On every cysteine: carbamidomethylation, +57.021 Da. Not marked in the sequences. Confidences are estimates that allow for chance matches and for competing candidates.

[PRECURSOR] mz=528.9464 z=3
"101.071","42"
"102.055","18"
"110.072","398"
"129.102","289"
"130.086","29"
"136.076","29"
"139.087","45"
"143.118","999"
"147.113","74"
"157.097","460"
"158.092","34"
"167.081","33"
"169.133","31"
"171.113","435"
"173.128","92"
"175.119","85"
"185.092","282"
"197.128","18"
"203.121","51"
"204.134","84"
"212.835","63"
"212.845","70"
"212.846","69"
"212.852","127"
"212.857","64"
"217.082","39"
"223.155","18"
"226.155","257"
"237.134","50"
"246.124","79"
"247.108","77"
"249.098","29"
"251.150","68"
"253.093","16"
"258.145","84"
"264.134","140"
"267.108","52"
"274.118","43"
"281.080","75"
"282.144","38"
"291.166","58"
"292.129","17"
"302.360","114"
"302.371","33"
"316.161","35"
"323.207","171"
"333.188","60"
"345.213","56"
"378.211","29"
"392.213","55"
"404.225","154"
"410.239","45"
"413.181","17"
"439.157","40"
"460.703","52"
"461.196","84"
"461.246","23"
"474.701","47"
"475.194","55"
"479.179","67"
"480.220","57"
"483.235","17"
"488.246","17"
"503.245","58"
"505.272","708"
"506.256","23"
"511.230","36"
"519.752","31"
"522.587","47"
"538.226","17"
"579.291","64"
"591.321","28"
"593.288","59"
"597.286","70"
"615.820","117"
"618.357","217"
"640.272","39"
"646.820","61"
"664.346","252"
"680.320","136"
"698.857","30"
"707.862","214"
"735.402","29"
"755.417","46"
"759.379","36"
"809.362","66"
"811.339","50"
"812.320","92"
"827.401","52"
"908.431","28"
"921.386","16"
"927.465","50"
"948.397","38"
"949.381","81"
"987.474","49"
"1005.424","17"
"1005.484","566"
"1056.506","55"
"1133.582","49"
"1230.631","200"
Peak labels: 147.113: y1 | 204.134: y2 | 291.166: y3 | 392.213: y4 | 506.256: y5 | 593.288: y6 | 680.320: y7 | 809.362: y8 | 908.431: y9 | 1005.484: y10 | 503.245: y10^2 | 1133.582: y11 | 1230.631: y12 | 615.820: y12^2 | 664.346: y13^2 | 707.862: y14^2 | 171.113: b2 | 258.145: b3 | 129.102: y1-18 | 130.086: y1-17 | 488.246: y5-18 | 987.474: y10-18 | 698.857: y14-18^2 | 143.118: a2 | 264.134: int. SPP-18 | 282.144: int. SPP | 323.207: int. PPK | 410.239: int. SPPK | 102.055: E immonium
Top hit: AVSPPKPVESSNTSGK (prob. 99%)
Elemental formula: C67H113N19O25 | Monoisotopic mass: 1583.8155 Da | Mass error: +1.2 ppm | Precursor neutral mass: 1583.817 Da | Order not fixed by the main ion series: A1-V2

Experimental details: Source species: Legionella pneumophila. The protease here was trypsin. Note that the data were acquired on Q Exactive with HCD fragmentation.